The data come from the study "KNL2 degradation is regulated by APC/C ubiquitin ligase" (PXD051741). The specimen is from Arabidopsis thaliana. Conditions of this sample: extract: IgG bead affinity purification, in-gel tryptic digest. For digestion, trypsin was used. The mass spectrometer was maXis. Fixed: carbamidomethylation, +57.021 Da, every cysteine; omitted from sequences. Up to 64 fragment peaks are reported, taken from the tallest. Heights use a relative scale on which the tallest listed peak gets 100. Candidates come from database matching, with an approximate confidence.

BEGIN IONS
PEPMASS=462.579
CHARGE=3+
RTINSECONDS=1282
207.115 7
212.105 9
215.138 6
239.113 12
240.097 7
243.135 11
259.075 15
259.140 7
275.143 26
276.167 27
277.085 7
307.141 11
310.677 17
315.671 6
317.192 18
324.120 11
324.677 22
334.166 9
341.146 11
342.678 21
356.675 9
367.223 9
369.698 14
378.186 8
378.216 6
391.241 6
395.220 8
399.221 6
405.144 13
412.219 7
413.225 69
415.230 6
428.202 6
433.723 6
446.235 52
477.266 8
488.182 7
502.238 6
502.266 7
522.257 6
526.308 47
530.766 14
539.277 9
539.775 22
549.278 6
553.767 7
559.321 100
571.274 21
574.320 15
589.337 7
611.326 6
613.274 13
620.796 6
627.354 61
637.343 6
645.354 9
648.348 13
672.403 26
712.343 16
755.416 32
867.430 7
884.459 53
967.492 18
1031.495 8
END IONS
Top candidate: LLQM(ox)EQTLHTR 99%
Mods: oxidation on M4 | Molecular formula: C58H100N18O19S | Theoretical neutral mass: 1384.7133 Da | Cleavages seen: 7 of 10 | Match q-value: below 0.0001 | Observed mass: 1384.715 Da | Residues whose order the peaks leave open: L1-Q3, T10-R11
Ion assignments: y2 276.167 | y3 413.225 | y3++ 207.115 | y4 526.308 | y5 627.354 | y6 755.416 | y6++ 378.216 | y7 884.459 | y8 1031.495 | b4 502.266 | y2-NH3 259.140 | y3-H2O 395.220 | y6-NH3++ 369.698 | y7-NH3 867.430 | y7-H2O++ 433.723 | y8-CH4SO 967.492 | y9-H2O++ 571.274 | internal-QM(ox)E 405.144
Likely also present: HKAEM(ox)VILEAAR, charge 3, m/z 461.92; its peaks: y3 317.192 | y4 446.235 | y5 559.321 | b5 613.274 | y6 672.403 | b6 712.343